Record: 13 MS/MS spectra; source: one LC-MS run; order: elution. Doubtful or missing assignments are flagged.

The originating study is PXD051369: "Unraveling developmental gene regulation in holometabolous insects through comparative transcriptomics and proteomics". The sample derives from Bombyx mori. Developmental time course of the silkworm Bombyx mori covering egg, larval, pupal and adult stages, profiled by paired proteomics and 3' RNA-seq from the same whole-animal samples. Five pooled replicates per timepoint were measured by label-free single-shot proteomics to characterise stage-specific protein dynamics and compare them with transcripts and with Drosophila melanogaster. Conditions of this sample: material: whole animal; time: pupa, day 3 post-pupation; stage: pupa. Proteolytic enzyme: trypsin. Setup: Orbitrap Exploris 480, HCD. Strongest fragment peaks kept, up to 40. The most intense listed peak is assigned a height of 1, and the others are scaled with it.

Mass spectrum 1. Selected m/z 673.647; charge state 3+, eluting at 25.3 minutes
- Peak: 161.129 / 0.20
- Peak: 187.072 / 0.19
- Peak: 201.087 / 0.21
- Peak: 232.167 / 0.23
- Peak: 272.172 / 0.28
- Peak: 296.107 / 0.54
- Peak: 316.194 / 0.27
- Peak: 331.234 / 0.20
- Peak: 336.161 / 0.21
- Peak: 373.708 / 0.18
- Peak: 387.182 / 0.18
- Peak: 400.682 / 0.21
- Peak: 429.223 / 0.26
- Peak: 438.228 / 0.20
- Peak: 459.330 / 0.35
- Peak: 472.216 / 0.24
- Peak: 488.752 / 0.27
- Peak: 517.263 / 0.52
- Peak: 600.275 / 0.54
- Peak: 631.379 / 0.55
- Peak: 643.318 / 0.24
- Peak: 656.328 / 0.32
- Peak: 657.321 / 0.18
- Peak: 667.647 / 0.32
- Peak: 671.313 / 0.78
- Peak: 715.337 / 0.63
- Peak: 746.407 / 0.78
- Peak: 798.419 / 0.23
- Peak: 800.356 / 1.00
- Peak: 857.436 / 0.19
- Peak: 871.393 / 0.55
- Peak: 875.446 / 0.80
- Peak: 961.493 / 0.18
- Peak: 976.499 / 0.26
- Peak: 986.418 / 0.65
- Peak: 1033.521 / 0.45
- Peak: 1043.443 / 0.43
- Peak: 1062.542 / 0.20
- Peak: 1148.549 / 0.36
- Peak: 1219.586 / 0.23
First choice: unknown

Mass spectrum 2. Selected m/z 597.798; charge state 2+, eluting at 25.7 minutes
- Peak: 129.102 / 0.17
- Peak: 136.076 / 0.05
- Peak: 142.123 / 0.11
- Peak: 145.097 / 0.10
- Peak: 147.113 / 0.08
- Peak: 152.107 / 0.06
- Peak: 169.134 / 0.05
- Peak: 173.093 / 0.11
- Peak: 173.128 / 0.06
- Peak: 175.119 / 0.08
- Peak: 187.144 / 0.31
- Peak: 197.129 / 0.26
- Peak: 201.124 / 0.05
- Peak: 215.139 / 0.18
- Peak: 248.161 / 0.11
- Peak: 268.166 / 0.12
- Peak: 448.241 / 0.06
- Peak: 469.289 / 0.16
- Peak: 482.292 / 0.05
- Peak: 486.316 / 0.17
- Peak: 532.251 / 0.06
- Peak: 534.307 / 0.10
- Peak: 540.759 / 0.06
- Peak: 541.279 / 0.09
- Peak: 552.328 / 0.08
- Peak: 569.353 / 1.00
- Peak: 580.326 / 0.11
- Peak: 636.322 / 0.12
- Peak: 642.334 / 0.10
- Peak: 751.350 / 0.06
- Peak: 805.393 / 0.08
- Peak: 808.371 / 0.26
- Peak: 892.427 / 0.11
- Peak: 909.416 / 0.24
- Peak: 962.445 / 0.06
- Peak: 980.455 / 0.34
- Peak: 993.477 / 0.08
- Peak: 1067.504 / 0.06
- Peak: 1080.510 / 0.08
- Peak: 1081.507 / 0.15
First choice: ISTSYTHQTR as its M+1 isotope - confident, 99%
Elemental formula: C50H80N16O18
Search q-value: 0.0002
Interpreted peaks: {"175.119": "y1", "541.279": "y4", "642.334": "y5", "805.393": "y6", "892.427": "y7", "993.477": "y8", "1080.510": "y9", "540.759": "y9^2+", "201.124": "b2", "532.251": "y9-NH3^2+", "173.128": "a2", "136.076": "imm(Y)", "1081.507": "y9 M+1"}

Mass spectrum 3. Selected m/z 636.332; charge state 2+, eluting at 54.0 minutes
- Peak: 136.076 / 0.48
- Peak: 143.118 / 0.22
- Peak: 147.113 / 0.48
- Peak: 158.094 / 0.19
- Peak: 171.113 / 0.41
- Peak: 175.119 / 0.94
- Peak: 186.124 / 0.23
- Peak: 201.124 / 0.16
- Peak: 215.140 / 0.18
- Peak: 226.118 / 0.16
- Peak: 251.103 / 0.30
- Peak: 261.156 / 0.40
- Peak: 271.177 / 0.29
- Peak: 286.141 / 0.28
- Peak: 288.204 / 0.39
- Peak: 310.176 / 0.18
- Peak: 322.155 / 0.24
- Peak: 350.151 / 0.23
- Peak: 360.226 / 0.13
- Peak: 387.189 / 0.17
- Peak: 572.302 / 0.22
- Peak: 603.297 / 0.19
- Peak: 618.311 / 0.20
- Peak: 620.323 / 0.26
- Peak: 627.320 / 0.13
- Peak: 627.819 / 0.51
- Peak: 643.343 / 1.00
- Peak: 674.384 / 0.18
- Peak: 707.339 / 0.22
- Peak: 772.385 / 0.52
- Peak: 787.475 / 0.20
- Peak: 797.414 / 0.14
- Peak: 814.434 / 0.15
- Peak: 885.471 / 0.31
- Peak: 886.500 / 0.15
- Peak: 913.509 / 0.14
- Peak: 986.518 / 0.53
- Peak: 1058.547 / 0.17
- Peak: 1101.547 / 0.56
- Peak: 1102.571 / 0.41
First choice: [Acetyl]-KDTIEPEELR - fairly confident, 90%
Elemental formula: C54H90N14O21
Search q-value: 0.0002
Interpreted peaks: {"175.119": "y1", "288.204": "y2", "643.343": "y5", "772.385": "y6", "885.471": "y7", "986.518": "y8", "1101.547": "y9", "171.113": "b1", "286.141": "b2", "387.189": "b3", "158.094": "y1-NH3", "271.177": "y2-NH3", "143.118": "a1", "627.320": "prec-H2O^2+", "627.819": "prec-NH3^2+", "215.140": "int(TI)"}

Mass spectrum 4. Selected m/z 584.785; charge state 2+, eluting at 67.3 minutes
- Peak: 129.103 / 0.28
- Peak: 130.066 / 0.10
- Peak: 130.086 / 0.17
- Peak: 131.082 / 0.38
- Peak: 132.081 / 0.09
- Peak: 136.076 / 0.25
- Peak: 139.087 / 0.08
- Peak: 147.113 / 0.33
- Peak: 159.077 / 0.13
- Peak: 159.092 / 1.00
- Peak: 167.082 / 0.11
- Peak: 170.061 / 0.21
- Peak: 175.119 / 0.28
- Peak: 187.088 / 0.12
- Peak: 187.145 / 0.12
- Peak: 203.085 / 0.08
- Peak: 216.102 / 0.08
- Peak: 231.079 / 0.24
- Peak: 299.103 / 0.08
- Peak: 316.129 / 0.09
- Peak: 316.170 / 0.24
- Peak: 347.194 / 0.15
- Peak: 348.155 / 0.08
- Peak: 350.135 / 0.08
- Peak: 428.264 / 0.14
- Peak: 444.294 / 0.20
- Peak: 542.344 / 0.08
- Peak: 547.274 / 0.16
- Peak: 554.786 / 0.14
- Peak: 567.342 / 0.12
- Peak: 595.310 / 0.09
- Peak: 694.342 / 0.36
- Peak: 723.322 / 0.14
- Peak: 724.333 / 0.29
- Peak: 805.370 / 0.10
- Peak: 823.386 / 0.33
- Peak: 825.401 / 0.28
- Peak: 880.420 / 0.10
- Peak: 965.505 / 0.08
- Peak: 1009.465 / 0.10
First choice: [Acetyl]-MGLTEYDAVK - doubtful, 35%
Interpreted peaks: {"147.113": "y1", "595.310": "y5", "825.401": "y7", "231.079": "b2", "129.103": "y1-H2O", "130.086": "y1-NH3", "203.085": "a2", "316.170": "a3", "350.135": "int(YDA)", "136.076": "imm(Y)"}

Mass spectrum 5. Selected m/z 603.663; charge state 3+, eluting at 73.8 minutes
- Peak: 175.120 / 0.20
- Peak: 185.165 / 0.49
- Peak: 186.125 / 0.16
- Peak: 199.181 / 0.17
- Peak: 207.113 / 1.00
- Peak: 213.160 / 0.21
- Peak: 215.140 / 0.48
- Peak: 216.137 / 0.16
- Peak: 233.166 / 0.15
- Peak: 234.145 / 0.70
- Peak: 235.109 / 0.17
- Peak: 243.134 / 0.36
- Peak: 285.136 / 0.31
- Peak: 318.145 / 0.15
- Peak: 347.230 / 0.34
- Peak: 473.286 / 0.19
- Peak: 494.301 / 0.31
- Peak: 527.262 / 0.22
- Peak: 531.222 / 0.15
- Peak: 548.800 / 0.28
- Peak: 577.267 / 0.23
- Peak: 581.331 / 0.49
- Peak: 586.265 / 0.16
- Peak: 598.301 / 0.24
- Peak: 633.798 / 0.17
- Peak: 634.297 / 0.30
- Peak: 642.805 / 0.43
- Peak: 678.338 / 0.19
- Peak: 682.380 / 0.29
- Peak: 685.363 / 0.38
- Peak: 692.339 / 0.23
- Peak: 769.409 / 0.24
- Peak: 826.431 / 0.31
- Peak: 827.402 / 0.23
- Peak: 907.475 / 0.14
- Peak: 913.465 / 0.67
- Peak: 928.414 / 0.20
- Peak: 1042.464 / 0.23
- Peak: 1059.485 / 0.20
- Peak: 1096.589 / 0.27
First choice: LVETTPAPWKPDLGQR as its M+1 isotope - leaning, 75%
Interpreted peaks: {"175.120": "y1", "473.286": "y4", "685.363": "y6", "1096.589": "y9", "548.800": "y9^2+", "213.160": "b2", "185.165": "a2"}

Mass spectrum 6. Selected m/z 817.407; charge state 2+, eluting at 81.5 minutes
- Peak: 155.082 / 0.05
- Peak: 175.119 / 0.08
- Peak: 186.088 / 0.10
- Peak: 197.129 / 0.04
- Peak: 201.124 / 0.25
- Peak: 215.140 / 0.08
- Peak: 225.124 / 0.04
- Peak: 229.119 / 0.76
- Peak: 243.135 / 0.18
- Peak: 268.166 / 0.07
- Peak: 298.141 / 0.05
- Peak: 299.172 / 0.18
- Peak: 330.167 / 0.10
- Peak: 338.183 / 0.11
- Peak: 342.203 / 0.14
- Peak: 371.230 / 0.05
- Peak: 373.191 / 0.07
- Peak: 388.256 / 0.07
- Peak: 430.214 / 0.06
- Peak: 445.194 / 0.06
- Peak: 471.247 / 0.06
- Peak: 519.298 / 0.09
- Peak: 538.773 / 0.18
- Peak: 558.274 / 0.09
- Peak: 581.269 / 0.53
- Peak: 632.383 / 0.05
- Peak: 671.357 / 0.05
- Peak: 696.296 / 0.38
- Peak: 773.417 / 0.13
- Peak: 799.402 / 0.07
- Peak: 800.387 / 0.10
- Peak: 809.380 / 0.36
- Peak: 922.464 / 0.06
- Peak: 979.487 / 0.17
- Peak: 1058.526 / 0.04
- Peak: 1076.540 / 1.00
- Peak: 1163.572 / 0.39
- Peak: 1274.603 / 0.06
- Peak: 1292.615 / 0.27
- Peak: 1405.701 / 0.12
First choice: VEIESPGILN[Deamidated]GGEYR - confident, 99%
Elemental formula: C71H112N18O26
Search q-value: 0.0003
Interpreted peaks: {"175.119": "y1", "338.183": "y2", "581.269": "y5", "696.296": "y6", "809.380": "y7", "922.464": "y8", "979.487": "y9", "1076.540": "y10", "538.773": "y10^2+", "1163.572": "y11", "1292.615": "y12", "1405.701": "y13", "229.119": "b2", "342.203": "b3", "471.247": "b4", "558.274": "b5", "1058.526": "y10-H2O", "1274.603": "y12-H2O", "201.124": "a2", "155.082": "int(PG)", "215.140": "int(EI-CO)", "225.124": "int(EI-H2O)", "243.135": "int(EI)", "268.166": "int(PGI)", "330.167": "int(IES)"}

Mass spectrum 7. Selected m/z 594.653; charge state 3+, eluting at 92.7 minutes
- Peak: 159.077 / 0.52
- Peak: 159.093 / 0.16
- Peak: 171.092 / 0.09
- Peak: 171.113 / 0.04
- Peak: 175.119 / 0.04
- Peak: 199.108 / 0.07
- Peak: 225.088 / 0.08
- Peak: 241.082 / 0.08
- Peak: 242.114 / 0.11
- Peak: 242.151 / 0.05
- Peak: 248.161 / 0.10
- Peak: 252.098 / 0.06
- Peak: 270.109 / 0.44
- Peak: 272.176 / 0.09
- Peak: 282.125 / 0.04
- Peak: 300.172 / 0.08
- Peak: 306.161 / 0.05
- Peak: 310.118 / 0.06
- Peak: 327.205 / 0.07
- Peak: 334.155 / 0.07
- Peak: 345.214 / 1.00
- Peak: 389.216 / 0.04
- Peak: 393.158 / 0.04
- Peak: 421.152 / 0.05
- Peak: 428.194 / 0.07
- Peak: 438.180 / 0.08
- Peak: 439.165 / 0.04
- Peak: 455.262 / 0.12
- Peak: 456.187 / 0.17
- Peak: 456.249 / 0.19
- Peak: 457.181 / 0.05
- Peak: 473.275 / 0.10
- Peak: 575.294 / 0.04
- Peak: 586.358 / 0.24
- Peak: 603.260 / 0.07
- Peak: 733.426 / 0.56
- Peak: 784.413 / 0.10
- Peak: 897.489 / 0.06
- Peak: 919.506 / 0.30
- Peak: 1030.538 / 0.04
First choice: LWIEGGDILGHTSNLR as its M+1 isotope - tentative, 60%
Interpreted peaks: {"175.119": "y1", "784.413": "y7", "897.489": "y8", "300.172": "b2", "272.176": "a2", "159.093": "imm(W)"}

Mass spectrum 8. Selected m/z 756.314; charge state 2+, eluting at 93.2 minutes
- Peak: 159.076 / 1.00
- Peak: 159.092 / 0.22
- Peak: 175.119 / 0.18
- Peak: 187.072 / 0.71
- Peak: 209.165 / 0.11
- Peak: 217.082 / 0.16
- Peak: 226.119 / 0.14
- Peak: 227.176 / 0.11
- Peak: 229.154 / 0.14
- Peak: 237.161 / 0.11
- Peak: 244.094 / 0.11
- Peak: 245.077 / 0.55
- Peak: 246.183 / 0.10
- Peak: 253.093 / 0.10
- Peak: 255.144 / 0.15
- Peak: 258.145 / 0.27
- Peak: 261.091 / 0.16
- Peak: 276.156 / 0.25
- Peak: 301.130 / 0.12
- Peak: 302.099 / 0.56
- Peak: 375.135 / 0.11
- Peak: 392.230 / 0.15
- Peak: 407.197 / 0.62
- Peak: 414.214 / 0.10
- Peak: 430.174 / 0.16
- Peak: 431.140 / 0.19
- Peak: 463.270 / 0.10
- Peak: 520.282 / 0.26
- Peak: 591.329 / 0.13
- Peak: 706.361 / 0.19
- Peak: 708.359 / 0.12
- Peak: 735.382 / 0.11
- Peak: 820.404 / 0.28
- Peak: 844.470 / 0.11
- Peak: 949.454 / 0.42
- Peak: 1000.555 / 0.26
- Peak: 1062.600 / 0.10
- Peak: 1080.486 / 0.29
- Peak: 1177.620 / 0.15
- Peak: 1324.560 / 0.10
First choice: DADEMENWIMEK as its M+1 isotope - confident, 99%
Elemental formula: C63H95N15O24S2
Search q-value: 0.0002
Interpreted peaks: {"276.156": "y2", "407.197": "y3", "520.282": "y4", "706.361": "y5", "820.404": "y6", "949.454": "y7", "1080.486": "y8", "1324.560": "y10", "187.072": "b2", "302.099": "b3", "431.140": "b4", "258.145": "y2-H2O", "159.076": "a2", "217.082": "int(DE-CO)", "244.094": "int(EN)", "245.077": "int(DE)", "261.091": "int(EM)", "301.130": "int(NW)", "375.135": "int(MEN)", "414.214": "int(NWI)", "430.174": "int(ENW)", "159.092": "imm(W)"}

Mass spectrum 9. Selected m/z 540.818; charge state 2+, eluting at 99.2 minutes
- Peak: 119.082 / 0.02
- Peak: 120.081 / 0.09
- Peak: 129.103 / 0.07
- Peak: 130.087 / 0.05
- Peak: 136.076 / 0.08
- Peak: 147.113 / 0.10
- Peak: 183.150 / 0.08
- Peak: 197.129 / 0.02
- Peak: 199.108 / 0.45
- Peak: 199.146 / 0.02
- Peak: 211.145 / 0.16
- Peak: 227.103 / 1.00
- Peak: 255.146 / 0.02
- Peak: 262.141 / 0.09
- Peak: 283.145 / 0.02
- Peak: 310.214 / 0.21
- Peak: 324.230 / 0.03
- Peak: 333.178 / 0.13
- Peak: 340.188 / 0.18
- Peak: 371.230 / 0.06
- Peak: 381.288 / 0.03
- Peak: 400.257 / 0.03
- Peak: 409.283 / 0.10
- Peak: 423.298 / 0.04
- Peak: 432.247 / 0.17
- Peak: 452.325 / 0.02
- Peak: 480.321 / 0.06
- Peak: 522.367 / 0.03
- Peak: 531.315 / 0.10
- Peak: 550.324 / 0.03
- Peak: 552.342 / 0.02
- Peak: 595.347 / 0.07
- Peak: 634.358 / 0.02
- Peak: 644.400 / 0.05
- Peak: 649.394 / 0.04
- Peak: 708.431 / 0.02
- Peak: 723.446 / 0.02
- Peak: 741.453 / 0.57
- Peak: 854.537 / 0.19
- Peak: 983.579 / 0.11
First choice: PELPLVVADK - confident, 99%
Elemental formula: C50H85N11O15
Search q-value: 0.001
Interpreted peaks: {"147.113": "y1", "262.141": "y2", "333.178": "y3", "432.247": "y4", "531.315": "y5", "644.400": "y6", "741.453": "y7", "371.230": "y7^2+", "854.537": "y8", "983.579": "y9", "227.103": "b2", "340.188": "b3", "550.324": "b5", "649.394": "b6", "129.103": "y1-H2O", "130.087": "y1-NH3", "723.446": "y7-H2O", "199.108": "a2", "183.150": "int(LP-CO)", "199.146": "int(VV)", "211.145": "int(LP)", "310.214": "int(PLV)", "324.230": "int(LPL)", "409.283": "int(PLVV)", "423.298": "int(LPLV)", "480.321": "int(PLVVA)", "595.347": "int(PLVVAD)"}

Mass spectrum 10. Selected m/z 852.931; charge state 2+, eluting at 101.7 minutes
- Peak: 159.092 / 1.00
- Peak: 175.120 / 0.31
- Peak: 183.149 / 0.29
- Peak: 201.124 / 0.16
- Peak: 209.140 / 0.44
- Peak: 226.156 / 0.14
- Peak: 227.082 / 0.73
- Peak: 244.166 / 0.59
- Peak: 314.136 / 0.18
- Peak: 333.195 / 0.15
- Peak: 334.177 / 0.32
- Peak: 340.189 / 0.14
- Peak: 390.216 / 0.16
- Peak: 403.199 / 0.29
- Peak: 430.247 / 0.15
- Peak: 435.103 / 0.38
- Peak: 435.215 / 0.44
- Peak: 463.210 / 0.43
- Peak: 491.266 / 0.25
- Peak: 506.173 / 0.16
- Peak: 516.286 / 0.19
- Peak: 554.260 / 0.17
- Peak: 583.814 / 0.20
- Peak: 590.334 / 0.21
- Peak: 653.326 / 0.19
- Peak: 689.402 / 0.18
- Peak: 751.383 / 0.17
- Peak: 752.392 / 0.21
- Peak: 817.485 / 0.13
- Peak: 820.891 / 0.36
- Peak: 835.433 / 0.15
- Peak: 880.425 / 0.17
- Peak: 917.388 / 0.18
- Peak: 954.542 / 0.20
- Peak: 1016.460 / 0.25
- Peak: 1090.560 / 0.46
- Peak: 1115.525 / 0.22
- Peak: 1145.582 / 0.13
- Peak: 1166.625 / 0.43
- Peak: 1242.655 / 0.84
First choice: none found

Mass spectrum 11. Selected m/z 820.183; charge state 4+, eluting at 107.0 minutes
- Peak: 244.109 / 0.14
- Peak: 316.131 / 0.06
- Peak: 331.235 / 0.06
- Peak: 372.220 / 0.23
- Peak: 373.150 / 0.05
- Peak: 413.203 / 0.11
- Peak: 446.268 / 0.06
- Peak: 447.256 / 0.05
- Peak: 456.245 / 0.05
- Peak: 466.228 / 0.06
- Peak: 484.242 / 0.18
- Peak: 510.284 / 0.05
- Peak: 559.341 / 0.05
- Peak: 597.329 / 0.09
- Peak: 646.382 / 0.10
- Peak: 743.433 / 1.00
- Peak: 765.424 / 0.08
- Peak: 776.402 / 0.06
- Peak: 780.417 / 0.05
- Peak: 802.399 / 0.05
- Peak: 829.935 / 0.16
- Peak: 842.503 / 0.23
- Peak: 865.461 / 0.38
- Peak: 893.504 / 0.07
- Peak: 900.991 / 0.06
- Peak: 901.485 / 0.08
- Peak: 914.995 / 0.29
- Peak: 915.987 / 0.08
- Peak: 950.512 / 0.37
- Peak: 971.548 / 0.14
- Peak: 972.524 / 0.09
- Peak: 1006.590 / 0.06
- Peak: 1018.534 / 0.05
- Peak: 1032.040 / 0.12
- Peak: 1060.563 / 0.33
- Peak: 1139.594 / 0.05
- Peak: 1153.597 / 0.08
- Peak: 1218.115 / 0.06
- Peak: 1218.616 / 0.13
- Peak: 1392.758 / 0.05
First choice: KLMHQAALLGESIHEAVAYGWEVPSLDAIK as its M+1 isotope - confident, 99%
Elemental formula: C149H234N38O43S
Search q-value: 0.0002
Interpreted peaks: {"331.235": "y3", "446.268": "y4", "559.341": "y5", "646.382": "y6", "743.433": "y7", "372.220": "y7^2+", "842.503": "y8", "971.548": "y9", "510.284": "b4", "780.417": "b7", "893.504": "b8", "447.256": "b8^2+", "1006.590": "b9", "1392.758": "b13", "765.424": "b14^2+", "829.935": "b15^2+", "865.461": "b16^2+", "914.995": "b17^2+", "950.512": "b18^2+", "1032.040": "b19^2+", "1060.563": "b20^2+", "1153.597": "b21^2+", "1218.115": "b22^2+", "244.109": "int(GW)", "316.131": "int(WE)", "373.150": "int(GWE)", "413.203": "int(EVPS)", "484.242": "int(PSLDA)", "597.329": "int(PSLDAI)", "1218.616": "b22^2+ M+1"}

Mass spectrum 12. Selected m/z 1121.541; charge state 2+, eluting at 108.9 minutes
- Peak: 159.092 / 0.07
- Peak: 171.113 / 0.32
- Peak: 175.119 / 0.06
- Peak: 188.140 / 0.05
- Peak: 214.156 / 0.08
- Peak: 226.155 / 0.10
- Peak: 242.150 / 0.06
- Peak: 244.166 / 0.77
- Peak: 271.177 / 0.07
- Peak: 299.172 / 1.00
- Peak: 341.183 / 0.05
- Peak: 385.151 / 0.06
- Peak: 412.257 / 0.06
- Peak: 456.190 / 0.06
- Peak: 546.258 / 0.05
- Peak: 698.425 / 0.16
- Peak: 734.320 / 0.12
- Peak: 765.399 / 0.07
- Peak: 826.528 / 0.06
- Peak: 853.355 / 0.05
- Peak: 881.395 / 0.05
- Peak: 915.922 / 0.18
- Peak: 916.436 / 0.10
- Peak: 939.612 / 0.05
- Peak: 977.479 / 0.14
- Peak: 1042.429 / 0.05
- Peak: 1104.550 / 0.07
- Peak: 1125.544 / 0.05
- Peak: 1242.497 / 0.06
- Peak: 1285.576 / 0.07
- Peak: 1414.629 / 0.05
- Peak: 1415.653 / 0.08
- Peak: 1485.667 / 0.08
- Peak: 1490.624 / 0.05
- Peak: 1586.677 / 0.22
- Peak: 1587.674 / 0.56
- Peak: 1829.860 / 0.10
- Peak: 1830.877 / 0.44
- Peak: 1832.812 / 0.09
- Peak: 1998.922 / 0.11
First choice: GLQIPTFAEC[Carbamidomethyl]FPDKFMDPK as its M+1 isotope - fairly confident, 90%
Elemental formula: C103H153N23O29S2
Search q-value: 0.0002
Interpreted peaks: {"244.166": "y2", "765.399": "y6", "977.479": "y8", "171.113": "b2", "299.172": "b3", "412.257": "b4", "226.155": "y2-H2O", "341.183": "y3-H2O", "734.320": "y12-NH3^2+", "271.177": "a3", "214.156": "int(LQ-CO)", "242.150": "int(LQ)", "546.258": "int(PTFAE)"}

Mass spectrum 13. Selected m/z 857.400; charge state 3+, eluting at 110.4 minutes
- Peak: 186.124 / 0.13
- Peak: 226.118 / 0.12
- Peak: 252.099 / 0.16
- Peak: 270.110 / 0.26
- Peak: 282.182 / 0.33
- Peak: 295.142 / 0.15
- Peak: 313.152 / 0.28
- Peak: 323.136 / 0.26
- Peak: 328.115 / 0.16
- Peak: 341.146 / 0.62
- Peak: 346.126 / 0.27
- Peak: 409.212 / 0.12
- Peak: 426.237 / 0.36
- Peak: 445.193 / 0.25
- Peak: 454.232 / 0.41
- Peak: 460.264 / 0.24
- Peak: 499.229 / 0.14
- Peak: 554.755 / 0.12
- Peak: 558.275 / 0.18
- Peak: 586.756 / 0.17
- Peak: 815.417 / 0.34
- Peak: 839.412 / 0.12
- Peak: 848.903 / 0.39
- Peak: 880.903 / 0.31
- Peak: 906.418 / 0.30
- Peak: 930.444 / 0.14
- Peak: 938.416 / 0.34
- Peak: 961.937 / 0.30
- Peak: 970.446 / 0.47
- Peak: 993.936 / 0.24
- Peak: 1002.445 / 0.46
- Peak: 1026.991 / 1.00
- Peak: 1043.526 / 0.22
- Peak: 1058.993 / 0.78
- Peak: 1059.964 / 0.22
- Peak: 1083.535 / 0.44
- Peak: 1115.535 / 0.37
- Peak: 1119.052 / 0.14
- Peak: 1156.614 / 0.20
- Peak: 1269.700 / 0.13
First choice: N[Deamidated]GPALLQDVNFLDEM[Oxidation]SSFDRER - fairly confident, 90%
Elemental formula: C109H168N30O40S
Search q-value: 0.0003
Interpreted peaks: {"460.264": "y3", "586.756": "y9^2+", "880.903": "y14^2+", "938.416": "y15^2+", "1002.445": "y16^2+", "1058.993": "y17^2+", "1115.535": "y18^2+", "270.110": "b3", "341.146": "b4", "454.232": "b5", "554.755": "y9-CH4SO^2+", "848.903": "y14-CH4SO^2+", "906.418": "y15-CH4SO^2+", "970.446": "y16-CH4SO^2+", "993.936": "y16-NH3^2+", "1026.991": "y17-CH4SO^2+", "1083.535": "y18-CH4SO^2+", "252.099": "b3-H2O", "323.136": "b4-H2O", "313.152": "a4", "426.237": "a5", "226.118": "int(GPA)", "282.182": "int(PAL)"}